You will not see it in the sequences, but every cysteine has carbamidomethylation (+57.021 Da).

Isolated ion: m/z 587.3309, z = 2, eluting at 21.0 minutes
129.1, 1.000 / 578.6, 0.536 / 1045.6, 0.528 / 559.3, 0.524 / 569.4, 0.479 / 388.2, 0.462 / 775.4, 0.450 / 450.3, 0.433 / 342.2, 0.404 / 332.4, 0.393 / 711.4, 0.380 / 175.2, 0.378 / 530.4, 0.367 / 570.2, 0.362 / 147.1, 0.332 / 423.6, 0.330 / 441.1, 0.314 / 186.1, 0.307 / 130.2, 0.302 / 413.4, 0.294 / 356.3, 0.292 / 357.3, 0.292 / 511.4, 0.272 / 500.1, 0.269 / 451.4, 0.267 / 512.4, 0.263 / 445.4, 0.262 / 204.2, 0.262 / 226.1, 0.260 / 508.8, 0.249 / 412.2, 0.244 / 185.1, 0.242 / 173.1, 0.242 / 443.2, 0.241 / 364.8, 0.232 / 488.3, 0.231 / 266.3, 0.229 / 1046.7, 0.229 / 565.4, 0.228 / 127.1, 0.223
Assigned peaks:
147.1: y1 +K
204.2: y2 +G
332.4: y3 +K
445.4: y4 +I
1045.6: y9
129.1: y1-H2O
186.1: y2-H2O
226.1: b2-H2O
711.4: b6-H2O
578.6: precursor-H2O++
1046.7: y9 isotope
Potential peptides:
1. KDLENEIKGK - confident
Modifications: none; Chemical formula: C50H88N14O18; Calculated mass: 1172.6401 Da; Mass error: +6.1 ppm; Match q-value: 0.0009; Measured neutral mass: 1172.647 Da; Order not fixed by the main ion series: D2-E6

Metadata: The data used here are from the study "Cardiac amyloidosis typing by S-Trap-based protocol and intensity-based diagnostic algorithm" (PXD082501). The sample under study is from Homo sapiens. Recorded for this sample: material: endomyocardial biopsy, amyloid-rich microdissected area; clinical group: cardiac amyloidosis; extract: S-Trap tryptic digest. The sample was digested using trypsin. Recorded with HCD fragmentation (instrument: Orbitrap Fusion). Low-resolution MS/MS; allow 0.5 m/z on fragment masses.